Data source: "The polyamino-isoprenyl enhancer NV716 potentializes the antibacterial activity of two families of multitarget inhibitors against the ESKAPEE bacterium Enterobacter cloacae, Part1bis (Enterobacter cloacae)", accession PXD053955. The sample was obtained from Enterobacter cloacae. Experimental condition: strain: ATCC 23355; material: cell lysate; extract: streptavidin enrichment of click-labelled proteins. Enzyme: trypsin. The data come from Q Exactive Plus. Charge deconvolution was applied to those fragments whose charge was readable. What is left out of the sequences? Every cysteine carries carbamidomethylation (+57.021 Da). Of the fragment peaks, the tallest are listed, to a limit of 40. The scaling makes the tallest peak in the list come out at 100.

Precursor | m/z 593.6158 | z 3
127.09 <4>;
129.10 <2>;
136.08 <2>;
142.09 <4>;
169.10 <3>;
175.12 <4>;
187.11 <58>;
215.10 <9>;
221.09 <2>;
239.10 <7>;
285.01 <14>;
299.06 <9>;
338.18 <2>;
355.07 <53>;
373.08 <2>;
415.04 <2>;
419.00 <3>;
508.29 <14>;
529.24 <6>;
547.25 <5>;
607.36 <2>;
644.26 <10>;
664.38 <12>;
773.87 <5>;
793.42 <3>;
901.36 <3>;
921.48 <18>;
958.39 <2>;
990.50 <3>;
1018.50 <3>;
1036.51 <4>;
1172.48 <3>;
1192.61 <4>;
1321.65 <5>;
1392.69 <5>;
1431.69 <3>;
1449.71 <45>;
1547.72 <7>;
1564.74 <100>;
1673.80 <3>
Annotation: 175.12 -> y1, 338.18 -> y2, 508.29 -> y4, 607.36 -> y5, 664.38 -> y6, 793.42 -> y7, 921.48 -> y9, 1036.51 -> y10, 1192.61 -> y11, 1321.65 -> y12, 1392.69 -> y13, 1449.71 -> y14, 1564.74 -> y15, 215.10 -> b2, 1172.48 -> b12, 1018.50 -> y10-18, 1431.69 -> y14-18, 1547.72 -> y15-17, 773.87 -> y15-18^2+, 187.11 -> a2, 136.08 -> immonium Y
Peptide call: DVDGAERN(+0.98)GAEGVGLYR, 98%
Mods: deamidation on N8
Theoretical neutral mass: 1777.8231 Da
Precursor mass error: +1.4 ppm
Bond coverage: 13 of 16
Precursor neutral mass: 1777.826 Da